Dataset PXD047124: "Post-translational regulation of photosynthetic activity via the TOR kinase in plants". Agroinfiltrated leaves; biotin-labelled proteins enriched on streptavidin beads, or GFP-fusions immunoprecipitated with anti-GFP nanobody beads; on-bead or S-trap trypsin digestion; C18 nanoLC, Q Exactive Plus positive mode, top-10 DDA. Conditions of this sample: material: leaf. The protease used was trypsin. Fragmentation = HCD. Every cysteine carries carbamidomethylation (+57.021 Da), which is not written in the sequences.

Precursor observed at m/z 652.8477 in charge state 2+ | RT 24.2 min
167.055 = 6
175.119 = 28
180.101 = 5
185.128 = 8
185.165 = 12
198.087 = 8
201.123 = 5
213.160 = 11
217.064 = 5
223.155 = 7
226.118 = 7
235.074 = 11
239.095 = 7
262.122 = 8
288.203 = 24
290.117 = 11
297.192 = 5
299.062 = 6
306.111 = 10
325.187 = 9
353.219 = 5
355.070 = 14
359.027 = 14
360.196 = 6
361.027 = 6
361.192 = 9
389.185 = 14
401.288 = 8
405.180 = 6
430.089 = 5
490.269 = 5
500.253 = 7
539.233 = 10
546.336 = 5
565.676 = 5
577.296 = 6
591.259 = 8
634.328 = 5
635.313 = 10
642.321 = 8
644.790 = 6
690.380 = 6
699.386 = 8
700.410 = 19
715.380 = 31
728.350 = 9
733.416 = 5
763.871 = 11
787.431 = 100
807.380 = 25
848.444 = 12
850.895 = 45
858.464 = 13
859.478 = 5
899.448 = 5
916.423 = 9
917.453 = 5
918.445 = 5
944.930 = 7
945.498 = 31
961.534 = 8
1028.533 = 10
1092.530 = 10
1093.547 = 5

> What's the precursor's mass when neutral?
With 1.00728 as the proton mass, (m/z − 1.00728) × 2 = 1303.681 Da.

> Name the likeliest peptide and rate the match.
VLM(+15.99)SAPLSSDLR
How sure: 0.99

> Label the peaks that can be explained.
175.119: y1; 185.165: a2; 213.160: b2; 288.203: y2; 306.111: int M(+15.99)SA; 360.196: b3; 500.253: b5-H2O; 577.296: y5; 690.380: y6; 787.431: y7; 858.464: y8; 945.498: y9; 1028.533: y10-CH4SO; 1092.530: y10

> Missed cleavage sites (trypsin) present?
There are none.

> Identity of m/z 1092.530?
mz=1092.530; ion=y10; description=the last 10 residues (MSAPLSSDLR), charge 1+